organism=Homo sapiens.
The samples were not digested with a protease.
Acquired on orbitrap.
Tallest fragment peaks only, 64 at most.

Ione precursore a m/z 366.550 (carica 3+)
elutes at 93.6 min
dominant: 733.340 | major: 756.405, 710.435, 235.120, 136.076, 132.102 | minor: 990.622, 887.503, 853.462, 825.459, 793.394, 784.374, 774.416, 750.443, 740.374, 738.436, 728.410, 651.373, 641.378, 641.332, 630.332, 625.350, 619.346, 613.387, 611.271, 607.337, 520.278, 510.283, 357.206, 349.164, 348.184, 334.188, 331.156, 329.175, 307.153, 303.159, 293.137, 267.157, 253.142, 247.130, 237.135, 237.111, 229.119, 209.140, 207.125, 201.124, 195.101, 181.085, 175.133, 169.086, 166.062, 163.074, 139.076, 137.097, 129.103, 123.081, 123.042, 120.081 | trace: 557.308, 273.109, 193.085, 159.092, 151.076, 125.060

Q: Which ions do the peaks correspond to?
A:
* 132.102 = y1 +L
* 247.130 = y2 +D
* 651.373 = y5 +KYL
* 750.443 = y6 +V
* 887.503 = y7 +H
* 738.436 = b6
* 229.119 = y2-H2O
* 710.435 = a6
* 136.076 = immonium Y

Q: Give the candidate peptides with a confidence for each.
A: IPHVKYLDL (0.99)

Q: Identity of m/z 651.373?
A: m/z 651.373 is labelled y5, which refers to the last 5 residues (KYLDL), charge 1+.

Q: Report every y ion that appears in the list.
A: y1, y2, y5, y6 and y7.

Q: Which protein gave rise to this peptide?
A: Toll-like receptor 8 (TLR8, Q9NR97), residues 529 to 537.